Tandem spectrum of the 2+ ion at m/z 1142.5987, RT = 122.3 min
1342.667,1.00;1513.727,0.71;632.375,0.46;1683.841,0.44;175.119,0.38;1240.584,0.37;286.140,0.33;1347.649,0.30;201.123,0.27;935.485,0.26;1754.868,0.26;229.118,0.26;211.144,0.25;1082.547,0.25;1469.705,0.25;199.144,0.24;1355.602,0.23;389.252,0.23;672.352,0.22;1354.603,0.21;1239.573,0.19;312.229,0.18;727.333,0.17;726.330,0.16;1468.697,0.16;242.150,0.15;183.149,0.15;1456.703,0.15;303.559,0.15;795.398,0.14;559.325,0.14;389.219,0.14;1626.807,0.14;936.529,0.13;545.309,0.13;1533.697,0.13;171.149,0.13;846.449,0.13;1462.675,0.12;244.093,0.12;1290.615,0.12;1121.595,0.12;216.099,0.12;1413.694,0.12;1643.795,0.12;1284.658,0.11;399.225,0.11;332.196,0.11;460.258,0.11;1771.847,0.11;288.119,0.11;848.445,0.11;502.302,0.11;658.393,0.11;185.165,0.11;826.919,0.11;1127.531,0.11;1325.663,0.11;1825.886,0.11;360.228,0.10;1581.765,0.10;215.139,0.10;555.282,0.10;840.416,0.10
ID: VVIFAAGIGNPYFSTDTTAALR
Match confidence: confident, 99%
Mods: none
Chemical formula: C105H162N26O31
Mass error: -3.1 ppm
Explained intensity: 42%
Backbone bonds with an ion: 14 of 21
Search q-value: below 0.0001
Protein match: Uridylate kinase (pyrH, P65935)
Position in protein: 129-150
Residues whose order the peaks leave open: P11-Y12, T15-D16, T17-L21
What each peak is:
- 171.149: a2
- 175.119: y1
- 199.144: b2
- 242.150: internal AGI
- 312.229: b3
- 332.196: internal IFA
- 360.228: internal VIF
- 632.375: y6
- 658.393: b7
- 848.445: y8
- 935.485: y9
- 1082.547: y10
- 1342.667: y12
- 1456.703: y13
- 1513.727: y14
- 1626.807: y15
- 1683.841: y16
- 1754.868: y17
- 1825.886: y18

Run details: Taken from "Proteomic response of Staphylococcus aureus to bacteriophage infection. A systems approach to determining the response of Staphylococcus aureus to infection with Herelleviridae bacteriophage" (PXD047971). Sampled organism(s): Staphylococcus aureus. Conditions of this sample: strain: SA191REV (sequence type 239); material: cells; medium: LB. Protease for the digest: trypsin. Source instrument: Q Exactive HF.